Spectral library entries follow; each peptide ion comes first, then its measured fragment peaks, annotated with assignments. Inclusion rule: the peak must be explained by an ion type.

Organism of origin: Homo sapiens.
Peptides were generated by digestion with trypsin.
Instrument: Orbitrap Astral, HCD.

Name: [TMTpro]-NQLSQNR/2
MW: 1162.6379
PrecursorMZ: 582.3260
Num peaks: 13
112.086 48 Imm-R-NH3
158.092 33 y1-NH3
175.118 100 y1
272.135 17 y2-NH3
289.161 12 y2
419.256 24 b1
504.252 21 y4
547.318 69 b2
573.811 21 precursor-NH3²⁺
660.400 55 b3
728.373 21 y6-NH3
747.434 53 b4
989.533 30 b6
Probability correct: 0.98

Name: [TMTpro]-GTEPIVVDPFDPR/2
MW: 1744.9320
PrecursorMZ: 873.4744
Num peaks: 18
120.080 3 Imm-F
158.091 3 y1-NH3
175.119 16 y1
211.145 3 int PI
227.105 3 int EP
254.163 4 y2-H2O
255.144 10 y2-NH3
272.171 100 y2
435.287 3 a2
463.287 3 b2
524.306 4 int PIVVD
564.327 4 a3
592.325 13 b3
631.318 19 y5
802.473 7 b5
901.527 5 b6
1000.602 3 b7
1115.625 15 b8
Probability correct: 0.99

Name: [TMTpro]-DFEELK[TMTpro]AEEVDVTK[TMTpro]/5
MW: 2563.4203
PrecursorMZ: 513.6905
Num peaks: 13
120.080 20 Imm-F
305.215 44 intact tag
330.128 14 int AEE
420.240 20 b1
451.320 100 y1
552.365 81 y2
567.310 61 b2
651.437 12 y3
685.894 31 b6²⁺
696.352 26 b3
766.466 24 y4
797.396 11 a4
825.392 75 b4
Probability correct: 0.99

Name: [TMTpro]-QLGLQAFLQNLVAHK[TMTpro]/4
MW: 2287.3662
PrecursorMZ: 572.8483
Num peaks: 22
110.071 20 Imm-H
120.080 64 Imm-F
219.112 12 int AF
305.213 9 intact tag
379.749 11 y4²⁺
433.274 49 b1
436.285 16 y5²⁺
451.325 22 y1
493.311 15 y6²⁺
518.369 14 a2
546.354 8 b2
548.825 14 y7-NH3²⁺
588.380 28 y2
603.379 100 b3
613.877 28 y8²⁺
659.412 18 y3
687.411 21 y9²⁺
716.463 31 b4
722.934 9 y10²⁺
758.488 13 y4
778.451 18 y11-NH3²⁺
844.528 25 b5
Probability correct: 0.99